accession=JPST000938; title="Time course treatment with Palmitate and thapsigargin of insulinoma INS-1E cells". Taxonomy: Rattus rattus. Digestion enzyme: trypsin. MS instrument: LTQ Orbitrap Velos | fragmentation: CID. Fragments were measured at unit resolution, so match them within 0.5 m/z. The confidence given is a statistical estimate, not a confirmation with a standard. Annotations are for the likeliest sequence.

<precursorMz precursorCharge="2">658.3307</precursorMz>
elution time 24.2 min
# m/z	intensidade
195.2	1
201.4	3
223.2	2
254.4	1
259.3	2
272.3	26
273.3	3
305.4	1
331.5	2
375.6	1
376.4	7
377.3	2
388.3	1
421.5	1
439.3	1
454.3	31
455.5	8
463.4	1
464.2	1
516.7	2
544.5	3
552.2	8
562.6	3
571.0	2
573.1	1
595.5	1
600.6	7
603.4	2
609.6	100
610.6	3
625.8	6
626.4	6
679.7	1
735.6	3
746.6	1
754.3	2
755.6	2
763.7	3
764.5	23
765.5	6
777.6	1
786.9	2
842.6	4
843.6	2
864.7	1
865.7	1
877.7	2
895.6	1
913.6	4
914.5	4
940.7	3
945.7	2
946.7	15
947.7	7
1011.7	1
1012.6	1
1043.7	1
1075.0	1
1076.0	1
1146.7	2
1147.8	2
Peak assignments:
- y2+ +PR, 272.3
- y4+ +LS[Phospho], 552.2
- y6+ +SD, 754.3
- y8+ +SV, 940.7
- b1+ +[iTRAQ8plex]-A, 376.4
- b3+ +SV, 562.6
- b5+ +SD, 764.5
- y4-H3PO4+, 454.3
- y7-H3PO4+, 755.6
- y8-H3PO4+, 842.6
- b3-H2O+, 544.5
- b7-H3PO4+, 946.7
- b8-H3PO4+, 1043.7
- parent-H3PO4++, 609.6
- b1+ M+1, 377.3
- y4-H3PO4+ M+1, 455.5
- b5+ M+1, 765.5
- y8-H3PO4+ M+1, 843.6
- b7-H3PO4+ M+1, 947.7
Possible identities: {"[iTRAQ8plex]-ASVSDLS[Phospho]PR": "confident"}
Modified residues: an iTRAQ 8-plex tag on the N-terminus and phosphorylation on S7 | Explained intensity: 74% | Residues the ladder does not order: S2-V3, S4-D5, L6-S7, P8-R9